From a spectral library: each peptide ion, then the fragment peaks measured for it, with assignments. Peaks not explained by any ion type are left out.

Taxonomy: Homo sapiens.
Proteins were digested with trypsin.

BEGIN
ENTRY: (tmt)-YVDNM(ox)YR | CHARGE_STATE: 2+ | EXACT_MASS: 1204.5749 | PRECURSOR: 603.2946
mass/charge | Abundance | annotation
----- | ----- | -----
112.087 | 18 | imm. R-NH3
136.076 | 67 | imm. Y
157.108 | 3 | y1-H2O
158.092 | 25 | y1-NH3
175.119 | 79 | y1
230.170 | 79 | intact tag
321.156 | 32 | y2-NH3
338.182 | 24 | y2
365.239 | 29 | a1
393.233 | 43 | b1
421.219 | 4 | y3-CH4SO
464.306 | 9 | a2
492.303 | 19 | b2
571.295 | 58 | precursor-CH4SO(2+)
607.329 | 100 | b3
650.287 | 10 | y5-CH4SO
693.376 | 25 | a4
721.370 | 63 | b4
749.355 | 18 | y6-CH4SO
804.408 | 30 | b5-CH4SO
END
Posterior probability: 99%

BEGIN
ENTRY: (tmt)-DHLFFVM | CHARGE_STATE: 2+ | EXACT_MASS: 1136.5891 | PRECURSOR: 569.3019
mass/charge | Abundance | annotation
----- | ----- | -----
110.071 | 2 | imm. H
120.081 | 93 | imm. F
150.058 | 9 | y1
230.169 | 4 | intact tag
233.164 | 4 | int. LF-CO
249.126 | 4 | y2
261.159 | 1 | int. LF
267.148 | 8 | int. FF-CO
295.144 | 2 | int. FF
345.197 | 14 | b1
371.707 | 4 | b4(2+)
454.260 | 12 | a2
482.256 | 100 | b2
567.342 | 10 | a3
595.341 | 55 | b3
714.414 | 7 | a4
742.410 | 18 | b4
861.479 | 2 | a5
889.481 | 1 | b5
END
Posterior probability: 99%

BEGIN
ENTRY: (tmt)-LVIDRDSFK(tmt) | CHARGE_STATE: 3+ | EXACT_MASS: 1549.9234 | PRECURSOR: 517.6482
mass/charge | Abundance | annotation
----- | ----- | -----
120.081 | 26 | imm. F
230.170 | 90 | intact tag
343.254 | 22 | b1
376.277 | 100 | y1
441.254 | 24 | y5(2+)
442.329 | 38 | b2
523.341 | 18 | y2
610.377 | 66 | y3
670.433 | 67 | b4
725.390 | 28 | y4
END
Posterior probability: 99%